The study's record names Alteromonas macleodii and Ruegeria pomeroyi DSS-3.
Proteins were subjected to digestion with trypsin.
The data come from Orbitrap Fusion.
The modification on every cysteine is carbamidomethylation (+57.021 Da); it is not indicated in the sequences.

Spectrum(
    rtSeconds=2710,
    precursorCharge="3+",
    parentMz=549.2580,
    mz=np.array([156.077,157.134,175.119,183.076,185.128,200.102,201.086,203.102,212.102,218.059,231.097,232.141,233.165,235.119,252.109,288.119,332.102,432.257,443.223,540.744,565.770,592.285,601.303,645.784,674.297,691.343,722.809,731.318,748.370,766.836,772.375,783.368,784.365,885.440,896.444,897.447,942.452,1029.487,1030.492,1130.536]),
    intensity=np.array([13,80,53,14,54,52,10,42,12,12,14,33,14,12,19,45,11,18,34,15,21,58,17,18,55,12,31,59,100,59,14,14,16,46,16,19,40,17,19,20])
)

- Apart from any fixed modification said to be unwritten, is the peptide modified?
  No reportable modification.

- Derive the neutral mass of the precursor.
  The m/z less the proton mass (1.00728), all multiplied by 3, is 1644.752 Da.

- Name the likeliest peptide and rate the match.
  IANGCTSGHGVCGISR (confidence 99%)

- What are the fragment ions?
  175.119 [y(1)], 432.257 [y(4)], 592.285 [y(5)], 748.370 [y(7)], 885.440 [y(8)], 443.223 [y(8)++], 942.452 [y(9)], 1029.487 [y(10)], 1130.536 [y(11)], 565.770 [y(11)++], 645.784 [y(12)++], 674.297 [y(13)++], 731.318 [y(14)++], 766.836 [y(15)++], 185.128 [b(2)], 722.809 [y(14)-NH3++], 157.134 [a(2)], 218.059 [internal-GC], 252.109 [internal-GHG], 332.102 [internal-NGC], 1030.492 [y(10) M+1]

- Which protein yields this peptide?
  YeeE/YedE family protein (SPO1029, Q5LUM4, Ruegeria pomeroyi), residues 97 to 112.

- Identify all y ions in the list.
  y1, y4, y5, y7, y8, y9, y10, y11, y12, y13, y14 and y15.